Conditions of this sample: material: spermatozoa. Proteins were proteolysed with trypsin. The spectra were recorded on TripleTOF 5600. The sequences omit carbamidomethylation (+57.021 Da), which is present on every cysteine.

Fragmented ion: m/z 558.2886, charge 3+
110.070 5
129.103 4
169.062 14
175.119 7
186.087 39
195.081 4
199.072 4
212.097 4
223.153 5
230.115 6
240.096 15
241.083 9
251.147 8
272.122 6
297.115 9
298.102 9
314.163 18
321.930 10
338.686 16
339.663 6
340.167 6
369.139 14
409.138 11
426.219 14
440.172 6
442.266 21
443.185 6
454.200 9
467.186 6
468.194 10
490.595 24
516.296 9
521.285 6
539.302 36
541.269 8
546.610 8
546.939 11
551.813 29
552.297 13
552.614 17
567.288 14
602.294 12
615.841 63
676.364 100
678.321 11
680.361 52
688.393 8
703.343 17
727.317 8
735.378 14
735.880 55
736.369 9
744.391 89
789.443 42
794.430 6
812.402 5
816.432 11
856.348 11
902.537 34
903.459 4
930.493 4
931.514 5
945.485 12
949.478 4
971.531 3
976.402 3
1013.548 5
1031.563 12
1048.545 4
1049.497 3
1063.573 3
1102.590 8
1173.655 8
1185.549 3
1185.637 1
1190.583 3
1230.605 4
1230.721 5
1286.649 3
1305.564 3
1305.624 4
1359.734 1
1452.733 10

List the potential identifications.
GQQEGAAELIHLNHR
Reliability: 99%

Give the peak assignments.
676.364 [y5], 744.391 [y13++], 615.841 [y11++], 735.880 [y13-NH3++], 680.361 [y12++], 789.443 [y6], 186.087 [b2], 539.302 [y4], 902.537 [y7], 551.813 [y9++], 552.614 [precursor-NH3+++], 338.686 [y5++], 426.219 [y3], 735.378 [y13-H2O++], 169.062 [b2-NH3], 1031.563 [y8], 516.296 [y8++], 297.115 [b3-NH3], 1173.655 [y10], 1102.590 [y9], 175.119 [y1], 272.122 [internal-AAE], 443.185 [b4], 1013.548 [y8-H2O], 110.070 [imm H], 1230.605 [b12-NH3], 1359.734 [y12]

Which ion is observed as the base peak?
m/z 676.364 is labelled y5, which refers to the last 5 residues (HLNHR), charge 1+.

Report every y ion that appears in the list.
y1, y3, y4, y5, y6, y7, y8, y9, y10, y11, y12 and y13.